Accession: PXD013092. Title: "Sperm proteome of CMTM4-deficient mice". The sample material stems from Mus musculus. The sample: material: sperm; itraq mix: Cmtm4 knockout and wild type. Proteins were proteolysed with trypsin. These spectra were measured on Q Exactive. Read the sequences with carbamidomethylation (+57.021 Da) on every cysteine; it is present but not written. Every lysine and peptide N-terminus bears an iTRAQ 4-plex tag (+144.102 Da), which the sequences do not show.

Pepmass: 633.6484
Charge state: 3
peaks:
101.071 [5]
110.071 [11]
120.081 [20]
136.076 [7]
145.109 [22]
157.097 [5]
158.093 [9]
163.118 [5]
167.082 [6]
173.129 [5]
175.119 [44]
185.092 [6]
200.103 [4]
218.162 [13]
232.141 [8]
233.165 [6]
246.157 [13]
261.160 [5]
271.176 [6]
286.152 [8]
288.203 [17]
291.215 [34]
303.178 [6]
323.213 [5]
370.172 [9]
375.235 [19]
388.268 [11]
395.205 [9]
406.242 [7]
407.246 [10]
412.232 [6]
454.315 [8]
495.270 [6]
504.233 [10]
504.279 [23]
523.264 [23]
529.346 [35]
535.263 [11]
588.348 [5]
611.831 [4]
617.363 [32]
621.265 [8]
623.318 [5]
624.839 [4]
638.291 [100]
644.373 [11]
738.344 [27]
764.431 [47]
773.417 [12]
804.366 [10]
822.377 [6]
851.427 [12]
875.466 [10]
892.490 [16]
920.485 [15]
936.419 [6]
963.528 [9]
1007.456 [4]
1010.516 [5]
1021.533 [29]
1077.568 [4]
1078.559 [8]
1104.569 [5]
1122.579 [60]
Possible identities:
1. SYQDPSNAQFLESIR: 0.99
Modifications: only the fixed ones
Precursor mass error: -3.1 ppm
Intensity explained: 56%
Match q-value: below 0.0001
Taxon: Mus musculus
Residues the ladder does not order: P5-S6
Fragment matches:
175.119: y1
288.203: y2
375.235: y3
504.279: y4
617.363: y5
764.431: y6
892.490: y7
963.528: y8
1077.568: y9
232.141: b1
395.205: b2
523.264: b3
638.291: b4
822.377: b6
936.419: b7
1007.456: b8
158.093: y1-NH3
271.176: y2-NH3
875.466: y7-NH3
621.265: b4-NH3
804.366: b6-H2O
495.270: a3
157.097: internal-PS-CO
167.082: internal-PS-H2O
185.092: internal-PS
200.103: internal-AQ
233.165: internal-FL-CO
261.160: internal-FL
370.172: internal-PSNA
101.071: imm. Q
120.081: imm. F
136.076: imm. Y
145.109: tag ion